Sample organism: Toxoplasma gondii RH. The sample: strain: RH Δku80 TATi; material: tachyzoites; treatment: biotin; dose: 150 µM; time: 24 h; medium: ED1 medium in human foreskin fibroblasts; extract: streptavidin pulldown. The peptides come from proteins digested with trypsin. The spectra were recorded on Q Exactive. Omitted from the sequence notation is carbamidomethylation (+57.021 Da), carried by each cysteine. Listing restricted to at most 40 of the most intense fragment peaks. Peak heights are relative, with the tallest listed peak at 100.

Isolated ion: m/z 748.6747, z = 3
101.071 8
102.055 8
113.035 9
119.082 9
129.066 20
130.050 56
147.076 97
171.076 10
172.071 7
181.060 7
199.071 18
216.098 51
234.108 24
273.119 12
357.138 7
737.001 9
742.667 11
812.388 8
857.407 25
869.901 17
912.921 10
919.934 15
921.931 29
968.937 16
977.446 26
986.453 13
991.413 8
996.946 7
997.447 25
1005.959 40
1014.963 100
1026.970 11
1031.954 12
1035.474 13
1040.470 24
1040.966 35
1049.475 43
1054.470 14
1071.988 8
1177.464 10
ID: TNGEEGRPLLGEGREQDDGSQ (99%)
Modifications: none
Molecular formula: C88H142N30O39
Theoretical neutral mass: 2243.0050 Da
Error: -1.2 ppm
Share of listed intensity explained: 85%
Precursor neutral mass: 2243.002 Da
Marked peaks: Imm-Q = 101.071; Imm-E = 102.055; y1-H2O = 129.066; y1-NH3 = 130.050; y1 = 147.076; internal NG = 172.071; b2-NH3 = 199.071; b2 = 216.098; y2 = 234.108; b3 = 273.119; precursor-H2O+++ = 742.667; y16++ = 857.407; y17-H2O++ = 912.921; b17++ = 919.934; y17++ = 921.931; b18-NH3++ = 968.937; b18++ = 977.446; y18++ = 986.453; y9 = 991.413; b19-H2O++ = 996.946; b19-NH3++ = 997.447; b19++ = 1005.959; y19++ = 1014.963; b20-H2O++ = 1040.470; b20-NH3++ = 1040.966; b20++ = 1049.475; y20++ = 1071.988; y11 = 1177.464